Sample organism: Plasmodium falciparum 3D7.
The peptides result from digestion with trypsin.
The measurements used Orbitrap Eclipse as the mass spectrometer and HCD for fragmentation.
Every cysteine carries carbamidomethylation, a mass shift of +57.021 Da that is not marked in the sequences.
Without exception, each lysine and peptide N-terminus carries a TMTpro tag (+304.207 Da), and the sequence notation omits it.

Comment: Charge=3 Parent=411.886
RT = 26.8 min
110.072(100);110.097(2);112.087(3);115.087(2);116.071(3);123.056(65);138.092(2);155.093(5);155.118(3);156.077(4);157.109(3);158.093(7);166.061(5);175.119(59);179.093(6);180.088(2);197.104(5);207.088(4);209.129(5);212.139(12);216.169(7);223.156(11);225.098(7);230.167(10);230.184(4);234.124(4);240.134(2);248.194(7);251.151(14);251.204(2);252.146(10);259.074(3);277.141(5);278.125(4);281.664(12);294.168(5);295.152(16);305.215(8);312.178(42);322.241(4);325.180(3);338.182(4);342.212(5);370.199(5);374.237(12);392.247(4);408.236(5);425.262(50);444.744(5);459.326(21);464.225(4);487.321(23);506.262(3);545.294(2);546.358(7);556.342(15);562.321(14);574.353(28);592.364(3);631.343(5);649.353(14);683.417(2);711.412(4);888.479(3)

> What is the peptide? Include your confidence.
S(ph)LSHIHR
Est. probability: 95%

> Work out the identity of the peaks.
Imm-H 110.072
Imm-R-NH3 112.087
y1-H2O+ 157.109
y1-NH3+ 158.093
y1+ 175.119
internal SH-CO 197.104
internal SH-H2O 207.088
internal HI-CO 223.156
internal SH 225.098
internal HI 251.151
y4++ 281.664
y2-H2O+ 294.168
y2-NH3+ 295.152
intact tag 305.215
y2+ 312.178
y5++ 325.180
internal LSH 338.182
y3-NH3+ 408.236
y3+ 425.262
b2-H3PO4+ 487.321
y4-NH3+ 545.294
y4+ 562.321
b3-H3PO4+ 574.353
y5-H2O+ 631.343
y5+ 649.353
b4-H3PO4+ 711.412

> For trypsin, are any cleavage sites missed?
No.

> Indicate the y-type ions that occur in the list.
y1, y2, y3, y4 and y5.

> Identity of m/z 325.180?
m/z 325.180 is y5++: the last 5 residues (SHIHR), charge 2+.